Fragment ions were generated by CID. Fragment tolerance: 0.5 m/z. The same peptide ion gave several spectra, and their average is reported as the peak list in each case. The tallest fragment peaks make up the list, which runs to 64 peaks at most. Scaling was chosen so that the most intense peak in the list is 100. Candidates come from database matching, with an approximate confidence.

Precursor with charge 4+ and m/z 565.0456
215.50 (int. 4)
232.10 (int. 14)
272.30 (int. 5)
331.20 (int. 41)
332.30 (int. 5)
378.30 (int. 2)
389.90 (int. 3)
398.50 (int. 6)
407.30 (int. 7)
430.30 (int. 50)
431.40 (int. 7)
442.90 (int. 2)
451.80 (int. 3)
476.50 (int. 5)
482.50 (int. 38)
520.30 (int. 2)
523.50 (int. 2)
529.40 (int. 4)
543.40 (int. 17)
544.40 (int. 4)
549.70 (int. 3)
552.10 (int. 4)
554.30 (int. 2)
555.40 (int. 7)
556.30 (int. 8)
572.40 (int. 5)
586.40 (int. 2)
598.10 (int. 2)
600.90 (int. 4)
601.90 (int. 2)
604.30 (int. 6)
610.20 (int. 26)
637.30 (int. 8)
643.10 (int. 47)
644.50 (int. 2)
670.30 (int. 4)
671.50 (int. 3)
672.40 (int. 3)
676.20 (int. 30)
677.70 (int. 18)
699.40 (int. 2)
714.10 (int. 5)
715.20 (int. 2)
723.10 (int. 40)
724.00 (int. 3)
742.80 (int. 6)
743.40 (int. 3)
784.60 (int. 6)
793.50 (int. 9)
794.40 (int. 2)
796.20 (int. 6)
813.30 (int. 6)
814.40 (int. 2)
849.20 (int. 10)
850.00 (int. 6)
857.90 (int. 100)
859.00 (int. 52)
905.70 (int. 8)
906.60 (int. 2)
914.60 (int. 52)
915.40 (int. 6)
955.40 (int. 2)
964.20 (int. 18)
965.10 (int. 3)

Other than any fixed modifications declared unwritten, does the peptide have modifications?
Affirmative: carbamidomethylation on C9.

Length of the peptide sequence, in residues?
Residues: 19.

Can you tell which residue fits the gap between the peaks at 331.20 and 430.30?
The gap comes to 99.10. The residue that fits is valine (V), residue mass 99.07.

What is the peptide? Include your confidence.
NLKIETNPC[+57.0215]REETEIVVGR
Estimated probability: 99%
Other candidates: -

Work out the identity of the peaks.
y2 (232.10) | y3 (331.20) | y4 (430.30) | y5 (543.40) | y6 (672.40) | y12^2+ (723.10) | y12^3+ (482.50) | y17^3+ (677.70) | b6 (699.40) | b13^2+ (793.50) | b14^2+ (857.90) | b15^2+ (914.60) | b15^3+ (610.20) | b16^2+ (964.20) | b16^3+ (643.10) | b17^3+ (676.20) | b14-18^2+ (849.20) | y4 isotope (431.40) | y5 isotope (544.40)

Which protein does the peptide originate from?
Vitellogenin-2 (VTG2, P02845), residues 892 to 910.

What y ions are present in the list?
y2, y3, y4, y5, y6, y12 and y17.

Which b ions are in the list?
b6, b13, b14, b15, b16 and b17.